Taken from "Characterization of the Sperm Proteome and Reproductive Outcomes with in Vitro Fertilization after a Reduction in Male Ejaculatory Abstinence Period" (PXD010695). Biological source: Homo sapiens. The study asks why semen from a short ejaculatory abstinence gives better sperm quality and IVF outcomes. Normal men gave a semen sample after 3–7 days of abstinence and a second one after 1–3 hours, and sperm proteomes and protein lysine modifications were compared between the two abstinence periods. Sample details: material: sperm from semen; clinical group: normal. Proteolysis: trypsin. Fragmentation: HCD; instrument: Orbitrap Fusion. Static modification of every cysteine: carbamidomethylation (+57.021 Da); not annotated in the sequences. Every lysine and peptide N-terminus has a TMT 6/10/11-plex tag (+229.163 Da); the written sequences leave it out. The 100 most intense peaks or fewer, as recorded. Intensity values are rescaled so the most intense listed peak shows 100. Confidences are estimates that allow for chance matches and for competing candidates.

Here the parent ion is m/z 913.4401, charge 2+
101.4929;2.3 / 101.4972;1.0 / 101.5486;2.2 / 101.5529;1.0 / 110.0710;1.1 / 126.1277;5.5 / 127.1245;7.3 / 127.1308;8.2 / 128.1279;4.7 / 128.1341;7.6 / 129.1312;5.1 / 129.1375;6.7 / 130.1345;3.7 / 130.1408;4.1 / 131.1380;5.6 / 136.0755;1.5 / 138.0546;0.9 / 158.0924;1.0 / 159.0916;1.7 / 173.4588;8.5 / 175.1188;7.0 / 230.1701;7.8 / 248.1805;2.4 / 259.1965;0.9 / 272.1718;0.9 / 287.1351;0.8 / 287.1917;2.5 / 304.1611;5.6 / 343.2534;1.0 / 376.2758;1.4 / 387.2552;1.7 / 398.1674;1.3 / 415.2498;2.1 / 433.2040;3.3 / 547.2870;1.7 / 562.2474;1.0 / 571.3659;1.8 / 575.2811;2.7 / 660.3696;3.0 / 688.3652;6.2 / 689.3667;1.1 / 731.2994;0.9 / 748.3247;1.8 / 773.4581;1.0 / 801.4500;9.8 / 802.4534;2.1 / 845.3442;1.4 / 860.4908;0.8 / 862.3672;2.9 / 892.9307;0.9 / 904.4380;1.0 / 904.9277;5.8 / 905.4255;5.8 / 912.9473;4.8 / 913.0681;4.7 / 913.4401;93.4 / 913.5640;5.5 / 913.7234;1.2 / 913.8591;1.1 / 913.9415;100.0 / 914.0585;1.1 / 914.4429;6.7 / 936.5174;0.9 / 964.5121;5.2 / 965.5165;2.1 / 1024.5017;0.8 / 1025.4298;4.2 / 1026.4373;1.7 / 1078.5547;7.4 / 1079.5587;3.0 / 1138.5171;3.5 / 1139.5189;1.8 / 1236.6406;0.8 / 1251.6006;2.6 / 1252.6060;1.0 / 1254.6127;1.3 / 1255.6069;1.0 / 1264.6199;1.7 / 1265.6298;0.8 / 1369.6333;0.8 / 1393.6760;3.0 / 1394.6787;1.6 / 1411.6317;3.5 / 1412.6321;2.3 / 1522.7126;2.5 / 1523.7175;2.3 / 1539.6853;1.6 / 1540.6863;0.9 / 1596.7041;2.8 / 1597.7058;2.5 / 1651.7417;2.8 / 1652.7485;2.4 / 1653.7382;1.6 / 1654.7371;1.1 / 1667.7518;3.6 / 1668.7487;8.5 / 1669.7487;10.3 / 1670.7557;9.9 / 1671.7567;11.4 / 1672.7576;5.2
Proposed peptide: GQCLLYNWEEER, probability 99%
Formula: C77[13C]4H121N20[15N]O25S
Mass error: -0.6 ppm
Share of listed intensity explained: 56%
Bond coverage: 11 of 11
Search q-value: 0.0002
Taxon: Homo sapiens
Observed mass: 1824.866 Da
Ions assigned: [(175.1188, "y1"), (304.1611, "y2"), (433.2040, "y3"), (562.2474, "y4"), (748.3247, "y5"), (862.3672, "y6"), (1025.4298, "y7"), (1138.5171, "y8"), (1251.6006, "y9"), (1411.6317, "y10"), (1539.6853, "y11"), (287.1917, "b1"), (415.2498, "b2"), (575.2811, "b3"), (688.3652, "b4"), (801.4500, "b5"), (964.5121, "b6"), (1078.5547, "b7"), (1393.6760, "b9"), (1522.7126, "b10"), (158.0924, "y1-17"), (287.1351, "y2-17"), (731.2994, "y5-17"), (845.3442, "y6-17"), (259.1965, "a1"), (387.2552, "a2"), (547.2870, "a3"), (660.3696, "a4"), (773.4581, "a5"), (936.5174, "a6"), (904.4380, "parent-18^2"), (904.9277, "parent-17^2"), (913.4401, "parent^2"), (136.0755, "immonium Y"), (159.0916, "immonium W"), (230.1701, "tag ion"), (126.1277, "tag reporter"), (127.1245, "tag reporter"), (127.1308, "tag reporter"), (128.1279, "tag reporter"), (128.1341, "tag reporter"), (129.1312, "tag reporter"), (129.1375, "tag reporter"), (130.1345, "tag reporter"), (130.1408, "tag reporter"), (131.1380, "tag reporter"), (689.3667, "b4 13C"), (802.4534, "b5 13C"), (905.4255, "parent-17^2 13C"), (965.5165, "b6 13C"), (1026.4373, "y7 13C"), (1079.5587, "b7 13C"), (1139.5189, "y8 13C"), (1252.6060, "y9 13C"), (1394.6787, "b9 13C"), (1412.6321, "y10 13C"), (1523.7175, "b10 13C"), (1540.6863, "y11 13C")]